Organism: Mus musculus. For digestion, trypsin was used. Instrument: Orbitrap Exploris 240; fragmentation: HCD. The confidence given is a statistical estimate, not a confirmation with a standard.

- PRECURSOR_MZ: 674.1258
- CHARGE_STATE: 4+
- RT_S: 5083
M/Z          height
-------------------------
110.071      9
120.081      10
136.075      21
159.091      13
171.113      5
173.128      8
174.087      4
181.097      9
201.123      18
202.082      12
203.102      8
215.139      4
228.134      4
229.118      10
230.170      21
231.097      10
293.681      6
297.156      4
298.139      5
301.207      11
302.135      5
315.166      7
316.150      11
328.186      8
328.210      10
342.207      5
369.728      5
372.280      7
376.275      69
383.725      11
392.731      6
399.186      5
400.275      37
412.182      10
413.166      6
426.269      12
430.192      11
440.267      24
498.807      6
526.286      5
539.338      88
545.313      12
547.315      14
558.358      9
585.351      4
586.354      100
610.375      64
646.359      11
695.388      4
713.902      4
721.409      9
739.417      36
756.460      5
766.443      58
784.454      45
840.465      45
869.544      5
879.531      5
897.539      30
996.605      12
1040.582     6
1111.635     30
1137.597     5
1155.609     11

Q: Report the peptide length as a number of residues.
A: Residue count: 20.

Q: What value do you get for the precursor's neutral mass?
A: 2692.474 Da, from (m/z − 1.00728) × 4.

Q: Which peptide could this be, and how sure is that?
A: (+229.16)-AVWPTLVDINSLDSLTEAYK(+229.16), very strong, 99%

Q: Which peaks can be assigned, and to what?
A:
  136.075 Imm-Y
  159.091 Imm-W
  173.128 internal-SL-CO
  174.087 internal-NS-CO
  201.123 internal-SL
  202.082 internal-NS
  203.102 internal-TE-CO
  215.139 internal-TL
  228.134 internal-IN
  229.118 internal-DI
  230.170 intact tag
  231.097 internal-TE
  297.156 internal-INS-H2O
  298.139 internal-SLD-H2O
  301.207 b1
  302.135 internal-TEA
  315.166 internal-INS
  316.150 internal-SLD
  328.186 internal-LVD
  372.280 a2
  376.275 y1
  400.275 b2
  430.192 internal-DINS
  526.286 internal-PTLVD
  539.338 y2
  558.358 a3
  586.354 b3
  610.375 y3
  721.409 y4-H2O
  739.417 y4
  756.460 a5
  766.443 b5-H2O
  784.454 b5
  840.465 y5
  869.544 a6
  879.531 b6-H2O
  897.539 b6
  996.605 b7
  1040.582 y7
  1111.635 b8
  1137.597 y8-H2O
  1155.609 y8

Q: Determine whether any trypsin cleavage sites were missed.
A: No site was missed.

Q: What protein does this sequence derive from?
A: Peroxisomal acyl-coenzyme A oxidase 1 (Acox1, Q9R0H0), residues 469 to 488 (shared; other genes: 2).

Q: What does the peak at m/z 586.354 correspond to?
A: Peak at m/z 586.354, assigned b3: the first 3 residues (AVW), charge 1+.

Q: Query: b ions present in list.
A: b1, b2, b3, b5, b6, b7 and b8.